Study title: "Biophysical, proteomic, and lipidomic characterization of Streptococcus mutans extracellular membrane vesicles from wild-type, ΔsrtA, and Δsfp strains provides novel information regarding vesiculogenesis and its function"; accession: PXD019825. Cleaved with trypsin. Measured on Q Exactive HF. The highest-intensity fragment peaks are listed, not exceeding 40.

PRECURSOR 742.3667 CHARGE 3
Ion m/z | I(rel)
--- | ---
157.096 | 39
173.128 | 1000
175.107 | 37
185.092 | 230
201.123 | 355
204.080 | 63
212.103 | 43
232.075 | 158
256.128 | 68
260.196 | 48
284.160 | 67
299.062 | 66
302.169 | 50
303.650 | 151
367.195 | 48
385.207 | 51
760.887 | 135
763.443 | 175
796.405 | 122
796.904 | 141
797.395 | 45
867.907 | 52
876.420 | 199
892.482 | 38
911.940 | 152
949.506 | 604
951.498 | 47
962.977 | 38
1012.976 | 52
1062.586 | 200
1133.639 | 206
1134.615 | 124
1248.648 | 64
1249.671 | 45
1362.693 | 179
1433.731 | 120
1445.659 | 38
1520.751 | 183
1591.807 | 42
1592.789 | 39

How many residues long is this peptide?
21 residues in total.

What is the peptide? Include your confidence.
1. SITTAC[+57.0215]ASANDAIGEAFREIK (very high)

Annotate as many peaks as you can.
{"260.196": "y2", "763.443": "y6", "892.482": "y7", "949.506": "y8", "1062.586": "y9", "1133.639": "y10", "1248.648": "y11", "1362.693": "y12", "1433.731": "y13", "1520.751": "y14", "760.887": "y14^2+", "1591.807": "y15", "796.405": "y15^2+", "876.420": "y16^2+", "911.940": "y17^2+", "1012.976": "y19^2+", "201.123": "b2", "302.169": "b3", "867.907": "y16-17^2+", "284.160": "b3-18", "385.207": "b4-18", "173.128": "a2", "204.080": "int. AC[+57.0215]-28", "232.075": "int. AC[+57.0215]", "796.904": "y15^2+ 13C"}

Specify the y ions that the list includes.
y2, y6, y7, y8, y9, y10, y11, y12, y13, y14, y15, y16, y17 and y19.

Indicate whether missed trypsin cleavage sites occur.
n = 1; after R18.

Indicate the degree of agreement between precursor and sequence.
We calculate m/z 742.3671, so the error is -0.5 ppm.

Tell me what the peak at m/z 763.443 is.
That's y6 at m/z 763.443, in other words the last 6 residues (AFREIK), charge 1+.